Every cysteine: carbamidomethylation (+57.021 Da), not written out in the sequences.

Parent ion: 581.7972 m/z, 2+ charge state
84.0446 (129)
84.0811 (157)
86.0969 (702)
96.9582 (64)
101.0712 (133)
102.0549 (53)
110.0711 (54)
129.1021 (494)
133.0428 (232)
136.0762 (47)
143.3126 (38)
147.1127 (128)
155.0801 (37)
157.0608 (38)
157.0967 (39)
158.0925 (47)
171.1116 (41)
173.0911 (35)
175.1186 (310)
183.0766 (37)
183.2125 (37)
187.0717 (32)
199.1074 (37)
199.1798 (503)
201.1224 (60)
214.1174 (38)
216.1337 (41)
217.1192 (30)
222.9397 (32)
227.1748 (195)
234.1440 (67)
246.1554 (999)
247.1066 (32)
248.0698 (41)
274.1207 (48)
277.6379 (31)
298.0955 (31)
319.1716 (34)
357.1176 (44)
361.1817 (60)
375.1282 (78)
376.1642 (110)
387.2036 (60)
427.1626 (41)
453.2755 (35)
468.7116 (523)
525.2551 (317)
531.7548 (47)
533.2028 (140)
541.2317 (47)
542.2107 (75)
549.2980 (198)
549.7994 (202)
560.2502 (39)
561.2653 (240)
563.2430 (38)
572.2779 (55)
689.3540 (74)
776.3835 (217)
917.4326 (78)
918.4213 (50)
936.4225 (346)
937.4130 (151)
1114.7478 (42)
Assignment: ILCSKAEN(+0.98)AR
Est. probability: 0.99
Other contenders: none in contention
Mods: deamidation on N8 | Monoisotopic mass: 1161.5812 Da | Cleavages seen: 8 of 9 | Measured neutral mass: 1161.580 Da
Ions assigned:
84.0446: imm. E-H2O
84.0811: imm. K-NH3
86.0969: imm. L/I
102.0549: imm. E
133.0428: imm. C(cam)
158.0925: y1-NH3
175.1186: y1
187.0717: int. N(+0.98)A
199.1798: a2
216.1337: int. SK
227.1748: b2
246.1554: y2
248.0698: int. CS
274.1207: int. LC
361.1817: y3
376.1642: int. CSK
387.2036: b3
468.7116: y8²⁺
525.2551: y9²⁺
561.2653: y5
689.3540: y6
776.3835: y7
917.4326: b8
936.4225: y8

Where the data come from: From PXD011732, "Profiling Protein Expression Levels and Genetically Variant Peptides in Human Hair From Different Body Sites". Derived from Homo sapiens. Enzyme used for proteolysis: trypsin. Instrument used: Q Exactive. Fragmentation used: HCD.